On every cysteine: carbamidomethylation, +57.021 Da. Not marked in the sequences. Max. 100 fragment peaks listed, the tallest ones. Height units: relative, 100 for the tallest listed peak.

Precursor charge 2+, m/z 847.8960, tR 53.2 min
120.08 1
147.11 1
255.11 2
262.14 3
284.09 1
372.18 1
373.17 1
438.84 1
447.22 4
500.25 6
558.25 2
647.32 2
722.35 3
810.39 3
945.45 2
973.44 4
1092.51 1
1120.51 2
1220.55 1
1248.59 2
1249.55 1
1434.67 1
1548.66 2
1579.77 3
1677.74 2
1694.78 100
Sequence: DRLDFYYFQGQDK
Match probability: 99%
Precursor mass error: +2.2 ppm
Bonds covered: 9 of 12
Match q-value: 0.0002
Precursor neutral mass: 1693.777 Da
Stretches of unproven order: R2-D4, G10-Q11
Peaks accounted for:
  120.08 immonium F
  147.11 y1
  255.11 b2-17
  262.14 y2
  372.18 y3-18
  373.17 y3-17
  447.22 y4
  500.25 b4
  558.25 y5-17
  647.32 b5
  722.35 y6
  810.39 b6
  945.45 a7
  973.44 b7
  1120.51 b8
  1248.59 b9
  1548.66 b12
  1579.77 y12
  1694.78 parent

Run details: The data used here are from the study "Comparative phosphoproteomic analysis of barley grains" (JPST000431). The study asks how abscisic acid signalling through protein phosphorylation changes during after-ripening, when barley seed dormancy is lost. Phosphoproteomes of embryos from barley grains were compared. Recorded for this sample: organism: Hordeum vulgare; material: seed embryo; extract: phosphopeptide enrichment (HAMMOC). Digestion was done with trypsin. Recorded on TripleTOF 5600.